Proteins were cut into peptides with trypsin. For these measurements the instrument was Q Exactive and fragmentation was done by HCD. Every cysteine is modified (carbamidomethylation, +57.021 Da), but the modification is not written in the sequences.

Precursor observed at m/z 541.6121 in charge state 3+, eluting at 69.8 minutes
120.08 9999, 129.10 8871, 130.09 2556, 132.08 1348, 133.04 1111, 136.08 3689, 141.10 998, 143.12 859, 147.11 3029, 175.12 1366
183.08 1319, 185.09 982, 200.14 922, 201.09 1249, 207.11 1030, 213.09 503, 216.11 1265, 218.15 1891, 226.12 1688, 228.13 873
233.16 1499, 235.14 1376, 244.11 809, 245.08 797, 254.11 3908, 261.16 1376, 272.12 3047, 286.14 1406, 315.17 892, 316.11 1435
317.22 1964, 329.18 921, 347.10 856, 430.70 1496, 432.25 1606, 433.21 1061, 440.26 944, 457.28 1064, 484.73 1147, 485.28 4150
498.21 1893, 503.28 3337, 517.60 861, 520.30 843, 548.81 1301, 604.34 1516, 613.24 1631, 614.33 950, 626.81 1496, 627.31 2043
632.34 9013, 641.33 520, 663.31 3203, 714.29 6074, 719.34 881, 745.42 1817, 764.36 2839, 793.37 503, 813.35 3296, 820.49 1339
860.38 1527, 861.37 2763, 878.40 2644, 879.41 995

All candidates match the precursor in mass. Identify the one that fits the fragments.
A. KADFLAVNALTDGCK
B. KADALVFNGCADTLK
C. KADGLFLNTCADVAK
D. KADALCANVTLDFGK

C, i.e. KADGLFLNTCADVAK.

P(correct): 99%
Peak identities: imm F = 120.08; y1-18 = 129.10; y1-17 = 130.09; imm C(cam) = 133.04; y1 = 147.11; b2 = 200.14; y2 = 218.15; internal LN = 228.13; internal LF-28 = 233.16; internal LF = 261.16; internal DGL = 286.14; b3 = 315.17; y3 = 317.22; internal LNT = 329.18; internal CAD = 347.10; y8-18^2+ = 430.70; y4 = 432.25; internal DGLF = 433.21; a5 = 457.28; b5 = 485.28; y5 = 503.28; a6 = 604.34; b6-18 = 614.33; b6 = 632.34; y6 = 663.31; b7 = 745.42; y7 = 764.36; y8-18 = 860.38; y8-17 = 861.37; y8 = 878.40